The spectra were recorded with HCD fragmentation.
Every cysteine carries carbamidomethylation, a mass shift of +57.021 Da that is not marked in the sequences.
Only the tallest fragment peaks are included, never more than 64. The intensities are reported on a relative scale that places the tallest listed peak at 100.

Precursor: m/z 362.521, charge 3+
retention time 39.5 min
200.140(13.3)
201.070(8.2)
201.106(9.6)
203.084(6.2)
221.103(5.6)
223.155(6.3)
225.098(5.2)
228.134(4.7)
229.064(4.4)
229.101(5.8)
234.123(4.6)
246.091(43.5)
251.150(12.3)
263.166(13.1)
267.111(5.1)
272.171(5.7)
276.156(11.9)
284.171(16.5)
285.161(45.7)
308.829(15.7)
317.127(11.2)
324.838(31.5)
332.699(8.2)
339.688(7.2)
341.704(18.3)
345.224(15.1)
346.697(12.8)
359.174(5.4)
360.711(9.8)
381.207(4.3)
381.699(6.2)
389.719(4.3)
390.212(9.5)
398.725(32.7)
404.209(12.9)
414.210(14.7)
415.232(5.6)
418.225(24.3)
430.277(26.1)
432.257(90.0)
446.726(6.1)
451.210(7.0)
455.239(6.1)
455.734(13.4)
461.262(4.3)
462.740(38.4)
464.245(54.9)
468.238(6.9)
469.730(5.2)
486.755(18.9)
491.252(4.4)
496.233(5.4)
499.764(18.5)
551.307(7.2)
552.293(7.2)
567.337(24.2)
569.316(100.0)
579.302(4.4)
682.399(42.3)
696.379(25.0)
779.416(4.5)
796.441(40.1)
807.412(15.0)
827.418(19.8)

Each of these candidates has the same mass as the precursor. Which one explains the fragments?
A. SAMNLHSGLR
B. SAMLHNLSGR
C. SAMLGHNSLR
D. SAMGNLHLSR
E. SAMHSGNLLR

A, sequence SAMNLHSGLR. Matched b and y ion counts: 10 for A, 5 for B, 4 for C, 4 for D and 4 for E.

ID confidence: 99%
What each peak is: {"y5": 569.32, "y4": 432.26, "y8++": 464.25, "y5++": 285.16, "internal MN": 246.09, "y6": 682.40, "y7": 796.44, "y7++": 398.73, "y9++": 499.76, "y6++": 341.70, "y3": 345.22, "y8-NH3++": 455.73, "internal NL-CO": 200.14, "internal LH": 251.15, "y5-H2O++": 276.16, "internal AMN": 317.13, "y7-NH3++": 390.21, "y6-H2O++": 332.70, "y5-H2O": 551.31, "y5-NH3": 552.29, "internal LH-CO": 223.16, "internal AM": 203.08, "y8-H2O++": 455.24, "y4-NH3": 415.23, "internal MNLH": 496.23, "internal MNL": 359.17, "internal HS": 225.10, "internal NL": 228.13, "y7-NH3": 779.42, "y9-NH3++": 491.25, "y7-H2O++": 389.72}